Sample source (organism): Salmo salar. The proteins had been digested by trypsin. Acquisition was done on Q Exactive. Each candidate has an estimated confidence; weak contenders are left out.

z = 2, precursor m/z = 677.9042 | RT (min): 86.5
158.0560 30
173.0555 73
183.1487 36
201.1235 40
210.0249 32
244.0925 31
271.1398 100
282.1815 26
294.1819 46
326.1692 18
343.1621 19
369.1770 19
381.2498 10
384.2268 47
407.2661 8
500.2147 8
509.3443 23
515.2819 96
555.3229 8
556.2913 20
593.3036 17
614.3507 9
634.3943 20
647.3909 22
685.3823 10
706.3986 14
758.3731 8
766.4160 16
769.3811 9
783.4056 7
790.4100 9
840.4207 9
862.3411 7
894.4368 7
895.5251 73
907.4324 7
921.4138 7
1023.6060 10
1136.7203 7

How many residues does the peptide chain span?
Peptide length = 13 residues.

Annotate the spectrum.
515.2819 [y5] | 614.3507 [y6 +V] | 685.3823 [y7 +A] | 895.5251 [y9 +PL] | 1023.6060 [y10 +K] | 1136.7203 [y11 +I] | 282.1815 [int. PLA] | 369.1770 [int. PAAE] | 381.2498 [int. PLAV]

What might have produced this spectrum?
AFIKPLAVPAAEK
Certainty: confident

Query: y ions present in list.
y5, y6, y7, y9, y10 and y11.

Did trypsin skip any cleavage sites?
Zero missed sites.